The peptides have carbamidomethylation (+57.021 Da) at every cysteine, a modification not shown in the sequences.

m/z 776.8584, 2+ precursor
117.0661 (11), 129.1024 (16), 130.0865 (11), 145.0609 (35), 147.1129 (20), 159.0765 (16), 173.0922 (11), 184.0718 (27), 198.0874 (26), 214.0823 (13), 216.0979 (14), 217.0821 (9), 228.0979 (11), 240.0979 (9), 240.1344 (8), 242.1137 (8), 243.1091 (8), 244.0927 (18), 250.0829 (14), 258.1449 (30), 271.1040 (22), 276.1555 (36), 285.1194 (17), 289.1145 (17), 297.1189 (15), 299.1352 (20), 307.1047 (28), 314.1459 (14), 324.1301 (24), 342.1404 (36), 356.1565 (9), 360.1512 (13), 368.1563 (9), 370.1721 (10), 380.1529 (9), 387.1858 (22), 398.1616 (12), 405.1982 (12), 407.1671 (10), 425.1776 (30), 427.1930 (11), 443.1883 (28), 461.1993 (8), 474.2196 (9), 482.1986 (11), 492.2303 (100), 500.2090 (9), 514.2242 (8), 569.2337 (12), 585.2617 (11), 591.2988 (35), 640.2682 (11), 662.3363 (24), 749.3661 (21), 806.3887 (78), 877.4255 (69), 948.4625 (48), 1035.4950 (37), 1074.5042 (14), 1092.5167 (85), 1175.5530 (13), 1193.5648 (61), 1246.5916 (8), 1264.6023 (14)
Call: GSGSATGSAAGSAVSEEK
Conf.: 99%
Also possible: none in contention
Mods: none
Elemental formula: C60H101N19O29
Calculated mass: 1551.7013 Da
Precursor error: +0.6 ppm
Share of listed intensity explained: 74%
Protein: Elongin-C (LOC118277301, A0A9R0DG24)
Protein positions: 33-50
Protein's organism: Spodoptera frugiperda
Precursor neutral mass: 1551.702 Da
Peptide ends: one end was not made by the enzyme
Labelled peaks:
a(2) 117.0661
y(1)-H2O 129.1024
y(1)-NH3 130.0865
b(2) 145.0609
y(1) 147.1129
internal-SA 159.0765
internal-AT 173.0922
b(3)-H2O 184.0718
internal-GSA-H2O 198.0874
internal-GSA 216.0979
internal-SE 217.0821
y(2)-H2O 258.1449
b(4)-H2O 271.1040
y(2) 276.1555
b(4) 289.1145
b(5)-H2O 342.1404
b(5) 360.1512
y(3)-H2O 387.1858
y(3) 405.1982
b(6)-H2O 443.1883
b(6) 461.1993
y(4)-H2O 474.2196
y(4) 492.2303
b(7)-H2O 500.2090
y(5) 591.2988
y(6) 662.3363
y(7) 749.3661
y(8) 806.3887
y(9) 877.4255
y(10) 948.4625
y(11) 1035.4950
y(12)-H2O 1074.5042
y(12) 1092.5167
y(13)-H2O 1175.5530
y(13) 1193.5648
y(14)-H2O 1246.5916
y(14) 1264.6023

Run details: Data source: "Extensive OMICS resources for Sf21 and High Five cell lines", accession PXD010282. The study's record names Spodoptera frugiperda and Trichoplusia ni. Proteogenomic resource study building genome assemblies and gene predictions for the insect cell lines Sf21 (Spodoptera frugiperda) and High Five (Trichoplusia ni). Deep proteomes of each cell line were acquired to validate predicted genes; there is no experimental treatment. Conditions of this sample: strain: Sf21; material: cells; extract: tryptic peptides, high pH reversed-phase prefractionated; method: MaxQuant Andromeda peak list, HCD FTMS. The peptides result from digestion with trypsin. Multiply charged fragments may be listed at their singly charged m/z, since the data were charge-deconvoluted.